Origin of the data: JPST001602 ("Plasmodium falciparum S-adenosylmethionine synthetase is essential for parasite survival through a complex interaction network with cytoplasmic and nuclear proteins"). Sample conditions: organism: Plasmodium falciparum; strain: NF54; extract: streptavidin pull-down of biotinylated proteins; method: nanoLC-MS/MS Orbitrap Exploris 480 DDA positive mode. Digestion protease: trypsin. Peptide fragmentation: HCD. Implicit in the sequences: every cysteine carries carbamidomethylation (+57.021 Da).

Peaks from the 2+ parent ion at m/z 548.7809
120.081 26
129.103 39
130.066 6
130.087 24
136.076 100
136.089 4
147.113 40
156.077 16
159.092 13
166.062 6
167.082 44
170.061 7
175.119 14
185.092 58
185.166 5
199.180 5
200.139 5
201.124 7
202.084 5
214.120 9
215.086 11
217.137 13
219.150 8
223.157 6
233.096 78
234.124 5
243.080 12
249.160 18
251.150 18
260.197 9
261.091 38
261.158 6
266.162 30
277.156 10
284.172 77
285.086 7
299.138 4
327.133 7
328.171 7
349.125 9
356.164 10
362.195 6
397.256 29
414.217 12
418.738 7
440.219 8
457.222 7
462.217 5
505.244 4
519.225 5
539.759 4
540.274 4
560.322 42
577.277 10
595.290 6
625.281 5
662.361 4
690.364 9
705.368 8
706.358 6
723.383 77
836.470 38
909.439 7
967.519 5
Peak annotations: 129.103 [y1-18], 130.087 [y1-17], 136.076 [immonium Y], 147.113 [y1], 223.157 [int. LH-28], 233.096 [a2], 243.080 [b2-18], 249.160 [int. IY-28], 251.150 [int. LH], 261.091 [b2], 266.162 [y2-18], 277.156 [int. IY], 284.172 [y2], 299.138 [int. YY-28], 327.133 [int. YY], 356.164 [b3-18], 362.195 [y5^2], 397.256 [y3], 414.217 [int. YLH], 418.738 [y6^2], 440.219 [int. IYY], 519.225 [b4-18], 560.322 [y4], 577.277 [int. YYLH], 706.358 [y5-17], 723.383 [y5], 836.470 [y6]
Top candidate: EMIYYLHK (very strong)
Modifications: none; Molecular formula: C52H77N11O13S; Calculated mass: 1095.5423 Da; Precursor error: +4.5 ppm; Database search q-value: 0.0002; Neutral mass: 1095.547 Da; Order not shown by the fragments: E1-M2